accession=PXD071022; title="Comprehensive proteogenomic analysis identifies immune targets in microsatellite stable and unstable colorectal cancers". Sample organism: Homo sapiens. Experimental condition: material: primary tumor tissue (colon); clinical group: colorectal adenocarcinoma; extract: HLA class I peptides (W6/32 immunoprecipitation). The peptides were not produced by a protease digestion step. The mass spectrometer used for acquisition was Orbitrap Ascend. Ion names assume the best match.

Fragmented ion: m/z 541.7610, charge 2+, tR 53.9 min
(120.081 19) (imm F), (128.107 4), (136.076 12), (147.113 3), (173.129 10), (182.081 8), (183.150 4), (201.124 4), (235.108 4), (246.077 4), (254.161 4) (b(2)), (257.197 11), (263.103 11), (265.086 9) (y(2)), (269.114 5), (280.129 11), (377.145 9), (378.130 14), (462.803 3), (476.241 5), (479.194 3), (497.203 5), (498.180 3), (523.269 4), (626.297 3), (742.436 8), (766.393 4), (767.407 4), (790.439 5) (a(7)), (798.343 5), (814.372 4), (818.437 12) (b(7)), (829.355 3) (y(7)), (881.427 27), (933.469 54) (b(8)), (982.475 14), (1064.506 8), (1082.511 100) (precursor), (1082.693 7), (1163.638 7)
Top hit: RPKTFGMDM - 0.90
PTMs: none
Taxon: Homo sapiens
Observed mass: 1081.507 Da
Residues the ladder does not order: R1-P2, K3-M7